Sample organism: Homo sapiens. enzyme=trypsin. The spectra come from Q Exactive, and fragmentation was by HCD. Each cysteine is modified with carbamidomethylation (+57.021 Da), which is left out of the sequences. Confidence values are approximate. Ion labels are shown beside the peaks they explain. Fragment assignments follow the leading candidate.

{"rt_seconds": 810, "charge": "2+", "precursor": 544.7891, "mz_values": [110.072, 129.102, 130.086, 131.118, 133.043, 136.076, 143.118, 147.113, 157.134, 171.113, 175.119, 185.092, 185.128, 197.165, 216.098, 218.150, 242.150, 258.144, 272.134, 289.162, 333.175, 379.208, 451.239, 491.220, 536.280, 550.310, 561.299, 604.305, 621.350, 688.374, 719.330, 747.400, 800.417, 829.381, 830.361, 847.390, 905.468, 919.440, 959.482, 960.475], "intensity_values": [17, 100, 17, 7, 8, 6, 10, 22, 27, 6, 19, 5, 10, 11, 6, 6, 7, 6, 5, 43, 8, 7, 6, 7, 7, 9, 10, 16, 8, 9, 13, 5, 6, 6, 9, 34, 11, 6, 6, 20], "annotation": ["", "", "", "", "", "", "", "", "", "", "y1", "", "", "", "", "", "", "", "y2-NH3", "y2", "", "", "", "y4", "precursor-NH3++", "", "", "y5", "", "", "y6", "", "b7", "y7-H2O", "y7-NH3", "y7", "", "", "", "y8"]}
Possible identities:
  KIQDLSDNR, 99%
Mods: none; Theoretical neutral mass: 1087.5622 Da; Matched intensity: 34%; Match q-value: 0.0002; Protein: Kinetochore protein Nuf2 (NUF2, Q9BZD4); Protein positions: 299-307; Organism: Homo sapiens; Residues whose order the peaks leave open: S6-D7